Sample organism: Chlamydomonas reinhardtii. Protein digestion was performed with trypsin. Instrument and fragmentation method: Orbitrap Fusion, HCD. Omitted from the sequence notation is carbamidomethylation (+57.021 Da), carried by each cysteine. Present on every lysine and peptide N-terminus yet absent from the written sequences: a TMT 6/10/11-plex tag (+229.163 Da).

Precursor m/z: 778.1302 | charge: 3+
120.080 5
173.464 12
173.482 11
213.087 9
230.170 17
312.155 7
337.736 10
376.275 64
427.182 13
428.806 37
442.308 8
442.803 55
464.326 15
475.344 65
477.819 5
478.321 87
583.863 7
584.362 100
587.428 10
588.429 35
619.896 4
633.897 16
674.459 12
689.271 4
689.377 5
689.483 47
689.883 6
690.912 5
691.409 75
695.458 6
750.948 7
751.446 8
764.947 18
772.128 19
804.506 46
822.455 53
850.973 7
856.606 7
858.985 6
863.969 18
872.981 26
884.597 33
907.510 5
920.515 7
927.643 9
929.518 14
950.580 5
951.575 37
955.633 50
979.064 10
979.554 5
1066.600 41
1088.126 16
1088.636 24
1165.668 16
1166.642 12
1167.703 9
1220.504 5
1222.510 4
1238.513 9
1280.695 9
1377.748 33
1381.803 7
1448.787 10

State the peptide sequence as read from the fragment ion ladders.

The 3+ precursor at m/z 778.1302 corresponds to a neutral mass of 2331.369 Da.

y ladder, starting at 19.018 for water plus a proton, read from the C-terminus:
y1 376.275: +357.257 = K(+229.16)
y2 475.344: +99.069 = V
y3 588.429: +113.085 = L/I
y4 689.483: +101.054 = T
y5 804.506: +115.023 = D
y6 951.575: +147.069 = F
y7 1066.600: +115.025 = D
y8 1165.668: +99.068 = V
y9 1280.695: +115.027 = D
y10 1377.748: +97.053 = P
y11 1448.787: +71.039 = A
From the last y ion to the intact peptide (MH+): 883.59 = a stretch of undetermined residues

From a start of one proton (1.007), the b ions read from the N-terminal end:
b1 587.428: +586.421 = K(+229.16) with the terminal +229.16
b2 674.459: +87.031 = S
b4 884.597: +210.138 = possibly L/I + P (order not shown)
b5 955.633: +71.036 = A
b? 1381.803: +426.170 = a stretch of undetermined residues

Result: KS[210.138]APDVDFDTLVK, incomplete where a mass is shown. L stands for leucine or isoleucine, which have the same mass.

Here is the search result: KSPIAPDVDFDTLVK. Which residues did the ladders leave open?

210.138 = PI (calculated 210.137)
The whole peptide comes to 2331.366 Da, against 2331.369 measured.

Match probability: 99%
Peak identities: 376.275 = y1 +K; 475.344 = y2 +V; 588.429 = y3 +L; 689.483 = y4 +T; 804.506 = y5 +D; 951.575 = y6 +F; 1066.600 = y7 +D; 1165.668 = y8 +V; 1280.695 = y9 +D; 1377.748 = y10 +P; 689.377 = y10^2+; 1448.787 = y11 +A; 587.428 = b1 +K; 674.459 = b2 +S; 337.736 = b2^2+; 884.597 = b4 +PI; 442.803 = b4^2+; 955.633 = b5 +A; 478.321 = b5^2+; 584.362 = b7^2+ +PD; 633.897 = b8^2+ +V; 1381.803 = b9 +D; 691.409 = b9^2+; 764.947 = b10^2+ +F; 822.455 = b11^2+ +D; 872.981 = b12^2+ +T; 929.518 = b13^2+ +L; 979.064 = b14^2+ +V; 863.969 = b12-H2O^2+; 920.515 = b13-H2O^2+; 856.606 = a4; 927.643 = a5; 772.128 = precursor-H2O^3+; 213.087 = int. PD; 312.155 = int. PDV; 427.182 = int. PDVD; 120.080 = imm F; 230.170 = cleaved tag; 689.883 = y10^2+ iso1